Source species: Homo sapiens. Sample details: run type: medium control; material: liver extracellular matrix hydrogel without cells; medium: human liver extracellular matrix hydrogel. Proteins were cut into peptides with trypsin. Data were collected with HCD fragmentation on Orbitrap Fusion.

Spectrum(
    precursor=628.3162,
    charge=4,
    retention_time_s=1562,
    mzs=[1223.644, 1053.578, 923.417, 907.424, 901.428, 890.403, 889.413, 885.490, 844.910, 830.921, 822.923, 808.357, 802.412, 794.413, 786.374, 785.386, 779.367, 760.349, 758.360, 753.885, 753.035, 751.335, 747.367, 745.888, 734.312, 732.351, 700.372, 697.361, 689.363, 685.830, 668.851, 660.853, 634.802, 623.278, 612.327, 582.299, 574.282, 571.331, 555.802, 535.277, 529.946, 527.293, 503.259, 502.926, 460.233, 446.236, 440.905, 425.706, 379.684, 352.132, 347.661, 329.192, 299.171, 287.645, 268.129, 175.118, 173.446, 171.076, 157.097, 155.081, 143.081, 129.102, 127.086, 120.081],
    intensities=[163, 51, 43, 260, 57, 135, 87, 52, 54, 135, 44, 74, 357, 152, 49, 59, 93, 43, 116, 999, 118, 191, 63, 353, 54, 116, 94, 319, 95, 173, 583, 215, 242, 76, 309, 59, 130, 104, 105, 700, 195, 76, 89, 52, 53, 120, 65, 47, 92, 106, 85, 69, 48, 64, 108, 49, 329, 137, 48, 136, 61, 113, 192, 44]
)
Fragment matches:
ion	m/z
int GP-28	127.086
a2	129.102
int P(+15.99)G-28	143.081
int GP	155.081
b2	157.097
int P(+15.99)G	171.076
y1	175.118
int GPP(+15.99)	268.129
y3	329.192
y14^3	446.236
y16^3	502.926
b6-18	503.259
y11^2	527.293
y17^3	535.277
y12^2	555.802
y6	571.331
y13^2	612.327
y14^2	668.851
y15^2	697.361
y7	700.372
y25^3	753.035
y16^2	753.885
b9	779.367
y26^3	785.386
y17^2	802.412
y18^2	830.921
y9	885.490
b11-18	889.413
b11-17	890.403
b11	907.424
y11	1053.578
y13	1223.644
Top hit: VGPP(+15.99)GPSGNAGPP(+15.99)GP(+15.99)P(+15.99)GPAGKEGGKGPR
Conf.: 0.40
Runners-up: VGPP(+15.99)GPSGNAGP(+15.99)P(+15.99)GPP(+15.99)GPAGKEGGKGPR, 0.15
These differ only in where the modification sits.
Precursor neutral mass: 2509.236 Da